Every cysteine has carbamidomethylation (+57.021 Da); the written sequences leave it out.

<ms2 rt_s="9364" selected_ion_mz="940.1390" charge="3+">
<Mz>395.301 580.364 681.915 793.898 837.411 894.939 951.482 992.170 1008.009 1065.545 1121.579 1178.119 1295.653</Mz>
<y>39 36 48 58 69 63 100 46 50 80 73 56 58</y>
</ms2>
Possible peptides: no peptide assigned
Measured neutral mass: 2817.395 Da

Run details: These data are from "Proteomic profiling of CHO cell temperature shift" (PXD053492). Organism: Cricetulus griseus. Sample details: strain: CHO-K1 (monoclonal antibody producing); material: cells; medium: SFM-II; treatment: 37 °C (no shift). The digest was prepared with trypsin. For these measurements the instrument was Orbitrap Eclipse and fragmentation was done by HCD.